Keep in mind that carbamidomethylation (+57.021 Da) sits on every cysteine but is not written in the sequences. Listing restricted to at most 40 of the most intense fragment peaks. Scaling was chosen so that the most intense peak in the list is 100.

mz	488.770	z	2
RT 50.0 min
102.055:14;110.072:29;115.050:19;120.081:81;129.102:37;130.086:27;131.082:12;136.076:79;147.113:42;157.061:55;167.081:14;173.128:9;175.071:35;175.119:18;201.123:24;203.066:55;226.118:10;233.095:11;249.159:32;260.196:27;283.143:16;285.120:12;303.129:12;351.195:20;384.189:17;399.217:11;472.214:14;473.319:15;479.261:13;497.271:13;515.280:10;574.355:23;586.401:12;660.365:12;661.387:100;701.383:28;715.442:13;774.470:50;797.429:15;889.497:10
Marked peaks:
661.387: y6+
203.066: b2+
774.470: y7+
147.113: y1+
129.102: y1-H2O+
175.071: a2+
130.086: y1-NH3+
260.196: y2+
574.355: y5+
285.120: internal SNT-H2O
303.129: internal SNT
889.497: y8+
Shortlist: {"SDLSNTVIK": "99%"}
Modifications: none | Chemical formula: C41H73N11O16 | Explained intensity: 41% | Backbone bonds with an ion: 6 of 8 | Organism: Homo sapiens | Residues the ladder does not order: N5-V7

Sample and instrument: The sample analysed here came from Homo sapiens. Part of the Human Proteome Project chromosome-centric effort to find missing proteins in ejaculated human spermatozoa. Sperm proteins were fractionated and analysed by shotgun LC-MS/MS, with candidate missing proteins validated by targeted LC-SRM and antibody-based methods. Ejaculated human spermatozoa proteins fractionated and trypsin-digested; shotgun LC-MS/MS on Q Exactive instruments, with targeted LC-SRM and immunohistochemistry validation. Conditions of this sample: material: ejaculated spermatozoa. Proteins were subjected to digestion with trypsin. The data were collected using HCD fragmentation.